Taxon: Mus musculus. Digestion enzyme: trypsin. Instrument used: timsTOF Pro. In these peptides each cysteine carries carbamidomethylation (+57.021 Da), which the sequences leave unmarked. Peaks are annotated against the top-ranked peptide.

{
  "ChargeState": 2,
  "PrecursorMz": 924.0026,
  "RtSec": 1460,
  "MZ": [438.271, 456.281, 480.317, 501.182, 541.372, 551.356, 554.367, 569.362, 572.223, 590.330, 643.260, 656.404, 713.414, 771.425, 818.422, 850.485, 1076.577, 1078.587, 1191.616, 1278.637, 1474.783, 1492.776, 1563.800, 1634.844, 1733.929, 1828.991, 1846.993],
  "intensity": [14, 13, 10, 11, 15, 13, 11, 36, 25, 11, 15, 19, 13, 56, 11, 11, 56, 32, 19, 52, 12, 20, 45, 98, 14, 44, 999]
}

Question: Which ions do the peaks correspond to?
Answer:
1846.993: prec
1634.844: y14
771.425: b8
1076.577: y8
1278.637: y10
1563.800: y13
569.362: b6
1492.776: y12
1191.616: y9
656.404: b7
541.372: a6
1733.929: y15
438.271: b5-H2O
456.281: b5
551.356: b6-H2O
1474.783: y12-H2O
590.330: y4
850.485: y6

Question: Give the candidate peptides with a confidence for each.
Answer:
1. IVAATLSDPELFKEWK, 0.99

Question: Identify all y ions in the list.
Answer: y4, y6, y8, y9, y10, y12, y13, y14 and y15.